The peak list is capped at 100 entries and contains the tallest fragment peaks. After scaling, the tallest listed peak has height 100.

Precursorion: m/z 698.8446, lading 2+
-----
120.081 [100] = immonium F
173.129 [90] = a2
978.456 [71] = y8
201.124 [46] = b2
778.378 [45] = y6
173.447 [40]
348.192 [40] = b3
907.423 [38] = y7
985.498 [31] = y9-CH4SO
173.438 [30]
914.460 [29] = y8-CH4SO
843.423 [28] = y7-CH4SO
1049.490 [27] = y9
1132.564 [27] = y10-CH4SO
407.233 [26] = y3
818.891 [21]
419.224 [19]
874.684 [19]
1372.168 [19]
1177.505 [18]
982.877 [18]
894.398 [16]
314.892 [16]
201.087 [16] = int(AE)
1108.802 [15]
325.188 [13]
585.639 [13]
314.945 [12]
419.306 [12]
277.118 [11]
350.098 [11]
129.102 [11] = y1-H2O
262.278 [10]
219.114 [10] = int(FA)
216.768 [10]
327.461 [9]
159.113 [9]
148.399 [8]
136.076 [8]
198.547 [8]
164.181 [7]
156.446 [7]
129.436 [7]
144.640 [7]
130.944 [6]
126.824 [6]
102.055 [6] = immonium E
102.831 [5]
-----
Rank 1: SLFAAENEQM[+15.9949]LK (prob. 99%)
Modifications: oxidation on M10; Molecular formula: C60H97N15O21S; Precursor mass error: +3.0 ppm; Bonds covered: 6 of 11; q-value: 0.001; Protein match: Transformation/transcription domain-associated protein (TRRAP, Q9Y4A5); Taxon: Homo sapiens; Observed mass: 1395.675 Da; Order not fixed by the main ion series: S1-L2, N7-Q9, M10-K12

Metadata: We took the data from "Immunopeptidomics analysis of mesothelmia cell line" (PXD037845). The sample was taken from Homo sapiens. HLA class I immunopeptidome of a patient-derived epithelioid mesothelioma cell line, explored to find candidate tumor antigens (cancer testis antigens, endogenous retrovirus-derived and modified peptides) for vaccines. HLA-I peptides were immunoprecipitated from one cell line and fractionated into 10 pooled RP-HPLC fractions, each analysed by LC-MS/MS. Data were acquired on peptides that had not been treated with a protease. Acquisition was done on Orbitrap Fusion.